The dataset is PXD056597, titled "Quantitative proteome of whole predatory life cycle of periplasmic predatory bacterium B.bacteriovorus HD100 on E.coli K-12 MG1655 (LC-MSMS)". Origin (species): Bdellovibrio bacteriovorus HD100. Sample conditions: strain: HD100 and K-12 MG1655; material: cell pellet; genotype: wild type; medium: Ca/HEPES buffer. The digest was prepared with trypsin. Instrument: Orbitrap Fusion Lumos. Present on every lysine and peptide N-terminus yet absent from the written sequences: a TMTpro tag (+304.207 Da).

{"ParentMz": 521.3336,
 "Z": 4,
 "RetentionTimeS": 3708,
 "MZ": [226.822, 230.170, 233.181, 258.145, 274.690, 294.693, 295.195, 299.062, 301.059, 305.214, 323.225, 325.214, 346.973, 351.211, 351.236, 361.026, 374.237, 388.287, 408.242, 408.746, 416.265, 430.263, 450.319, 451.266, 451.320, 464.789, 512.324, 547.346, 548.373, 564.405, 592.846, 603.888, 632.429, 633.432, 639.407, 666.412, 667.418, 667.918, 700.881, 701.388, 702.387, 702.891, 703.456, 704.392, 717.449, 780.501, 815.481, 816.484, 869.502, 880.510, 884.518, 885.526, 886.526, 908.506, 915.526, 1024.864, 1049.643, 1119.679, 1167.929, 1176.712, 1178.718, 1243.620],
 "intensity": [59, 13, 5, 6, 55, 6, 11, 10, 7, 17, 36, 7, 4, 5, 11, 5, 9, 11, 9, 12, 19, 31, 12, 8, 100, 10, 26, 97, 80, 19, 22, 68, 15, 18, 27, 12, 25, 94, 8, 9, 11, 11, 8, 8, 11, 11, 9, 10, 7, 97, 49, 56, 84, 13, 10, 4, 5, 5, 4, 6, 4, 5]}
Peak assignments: 258.145 (GVT internal), 274.690 (y2^2), 305.214 (cleaved tag), 325.214 (y3^2), 430.263 (y6-NH3^2), 451.320 (y1), 547.346 (b5^2), 548.373 (y2), 603.888 (b6^2), 639.407 (b7^2), 667.918 (b8^2), 717.449 (b9^2)
Potential peptides: {"KVEGALAGVTPK": 0.99}
Calculated monoisotopic mass: 2081.3030 Da | Precursor mass error: +1.1 ppm | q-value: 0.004 | Source protein: Probable outer membrane protein (ompA, Q6MK00) | Location: 353-364 | Stretches of unproven order: K1-A5